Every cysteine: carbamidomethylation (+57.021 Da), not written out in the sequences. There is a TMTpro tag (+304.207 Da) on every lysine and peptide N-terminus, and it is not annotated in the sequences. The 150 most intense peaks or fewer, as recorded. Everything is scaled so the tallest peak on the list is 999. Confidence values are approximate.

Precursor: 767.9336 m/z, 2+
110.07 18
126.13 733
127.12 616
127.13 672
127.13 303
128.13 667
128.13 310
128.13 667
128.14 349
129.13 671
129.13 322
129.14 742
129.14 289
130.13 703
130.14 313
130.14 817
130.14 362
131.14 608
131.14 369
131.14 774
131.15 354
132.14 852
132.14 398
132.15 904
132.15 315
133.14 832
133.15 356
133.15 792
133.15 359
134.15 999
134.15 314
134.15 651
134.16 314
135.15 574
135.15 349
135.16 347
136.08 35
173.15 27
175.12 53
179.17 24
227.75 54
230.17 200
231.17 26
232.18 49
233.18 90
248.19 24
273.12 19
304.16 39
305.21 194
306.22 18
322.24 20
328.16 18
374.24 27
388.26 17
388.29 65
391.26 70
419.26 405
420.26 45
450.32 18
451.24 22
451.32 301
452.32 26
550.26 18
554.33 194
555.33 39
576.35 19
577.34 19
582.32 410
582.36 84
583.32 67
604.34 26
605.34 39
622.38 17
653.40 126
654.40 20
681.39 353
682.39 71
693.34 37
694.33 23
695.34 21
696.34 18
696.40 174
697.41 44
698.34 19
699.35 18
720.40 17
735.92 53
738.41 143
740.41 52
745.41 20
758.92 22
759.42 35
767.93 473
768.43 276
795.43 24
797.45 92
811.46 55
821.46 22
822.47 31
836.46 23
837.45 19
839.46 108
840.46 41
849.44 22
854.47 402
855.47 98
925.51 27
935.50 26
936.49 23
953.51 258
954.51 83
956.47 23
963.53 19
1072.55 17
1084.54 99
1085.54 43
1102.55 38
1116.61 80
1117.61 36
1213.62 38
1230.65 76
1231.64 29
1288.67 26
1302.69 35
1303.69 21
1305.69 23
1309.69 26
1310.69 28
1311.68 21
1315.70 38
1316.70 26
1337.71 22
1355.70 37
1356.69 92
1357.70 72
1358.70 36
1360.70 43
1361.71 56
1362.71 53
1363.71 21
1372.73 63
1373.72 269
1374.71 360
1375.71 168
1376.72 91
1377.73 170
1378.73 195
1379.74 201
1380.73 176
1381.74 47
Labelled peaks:
134.15  reporter
132.15  reporter
132.14  reporter
133.14  reporter
130.14  reporter
133.15  reporter
131.14  reporter
129.14  reporter
126.13  reporter
130.13  reporter
127.13  reporter
129.13  reporter
128.13  reporter
128.13  reporter
134.15  reporter
127.12  reporter
131.14  reporter
135.15  reporter
767.93  precursor^2
582.32  b2
419.26  b1
854.47  y5
132.14  reporter
131.14  reporter
130.14  reporter
133.15  reporter
133.15  reporter
131.15  reporter
681.39  b3
128.14  reporter
135.15  reporter
135.16  reporter
129.13  reporter
132.15  reporter
134.16  reporter
134.15  reporter
130.14  reporter
128.13  reporter
127.13  reporter
451.32  y1
129.14  reporter
768.43  precursor^2+i
953.51  b6
305.21  cleaved tag
554.33  a2
696.40  y3
738.41  b4
653.40  a3
839.46  b5
1084.54  b7
855.47  y5+i
797.45  y4
582.36  y2
954.51  b6+i
1116.61  y7
682.39  b3+i
391.26  a1
583.32  b2+i
811.46  a5
420.26  b1+i
697.41  y3+i
1085.54  b7+i
840.46  b5+i
555.33  a2+i
1117.61  y7+i
136.08  Y immonium
759.42  precursor-NH3^2
925.51  a6
452.32  y1+i
836.46  y5-H2O
758.92  precursor-H2O^2
821.46  b5-H2O
654.40  a3+i
273.12  GTN internal
837.45  y5-NH3
306.22  cleaved tag+i
720.40  b4-H2O
ID: NYVGTNMK [0.99]
Modified residues: only the fixed ones; Theoretical neutral mass: 1533.8470 Da; Share of listed intensity explained: 86%; Protein: Golgi-specific brefeldin A-resistance guanine nucleotide exchange factor 1 (GBF1, Q92538); Species: Homo sapiens; Observed mass: 1533.853 Da; Order not shown by the fragments: none

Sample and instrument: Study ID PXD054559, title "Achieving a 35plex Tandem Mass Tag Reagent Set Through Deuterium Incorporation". The sample was sourced from Homo sapiens. The sample was digested using trypsin. The method of fragmentation was HCD.